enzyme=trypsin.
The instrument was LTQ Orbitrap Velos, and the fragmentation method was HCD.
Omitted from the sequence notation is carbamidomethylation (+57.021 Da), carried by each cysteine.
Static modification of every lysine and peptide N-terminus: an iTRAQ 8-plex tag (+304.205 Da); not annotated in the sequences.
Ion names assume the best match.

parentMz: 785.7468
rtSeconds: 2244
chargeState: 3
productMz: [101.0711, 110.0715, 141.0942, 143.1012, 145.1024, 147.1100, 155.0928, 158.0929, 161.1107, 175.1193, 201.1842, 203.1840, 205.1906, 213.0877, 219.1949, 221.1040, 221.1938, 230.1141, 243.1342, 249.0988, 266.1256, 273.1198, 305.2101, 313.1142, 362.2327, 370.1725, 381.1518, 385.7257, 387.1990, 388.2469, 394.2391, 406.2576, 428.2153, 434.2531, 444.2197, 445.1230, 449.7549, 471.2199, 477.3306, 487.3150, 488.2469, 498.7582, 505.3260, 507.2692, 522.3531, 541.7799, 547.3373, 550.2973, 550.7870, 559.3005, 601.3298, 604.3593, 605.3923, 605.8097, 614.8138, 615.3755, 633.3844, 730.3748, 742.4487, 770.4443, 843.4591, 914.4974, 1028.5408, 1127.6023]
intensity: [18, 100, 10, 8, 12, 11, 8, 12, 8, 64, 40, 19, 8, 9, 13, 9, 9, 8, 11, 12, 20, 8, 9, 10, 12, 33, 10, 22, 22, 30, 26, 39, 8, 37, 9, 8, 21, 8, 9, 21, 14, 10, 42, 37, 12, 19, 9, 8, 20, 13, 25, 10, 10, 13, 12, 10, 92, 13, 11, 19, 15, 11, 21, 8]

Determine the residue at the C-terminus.
R, that is, arginine.

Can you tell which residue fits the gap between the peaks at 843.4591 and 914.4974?
The match is alanine (A): gap 71.0383, residue mass 71.0371.

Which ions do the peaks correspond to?
y1 (175.1193); y3 (387.1990); y4 (488.2469); y5 (601.3298); y6 (730.3748); y7 (843.4591); y8 (914.4974); y9 (1028.5408); y10 (1127.6023); b1 (406.2576); b2 (505.3260); b3 (633.3844); b4 (770.4443); b4++ (385.7257); b5++ (449.7549); b6++ (507.2692); b7++ (550.7870); b8++ (614.8138); y1-NH3 (158.0929); y2-NH3 (273.1198); y3-NH3 (370.1725); y4-NH3 (471.2199); b2-H2O (487.3150); b3-H2O (615.3755); b6-NH3++ (498.7582); b7-H2O++ (541.7799); b8-H2O++ (605.8097); a2 (477.3306); a3 (605.3923); a4 (742.4487); int PD (213.0877); int LE (243.1342); int QH (266.1256); int HQD (381.1518); int NALE (428.2153); imm. Q (101.0711); imm. H (110.0715); whole tag (305.2101)

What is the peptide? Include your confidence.
1. TVQHQDSQVNALEITPDR | very high, 99%

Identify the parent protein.
Target of rapamycin complex subunit LST8 (Mlst8, Q9Z2K5, Rattus norvegicus), residues 37 to 54; it is shared, with other genes numbering 1.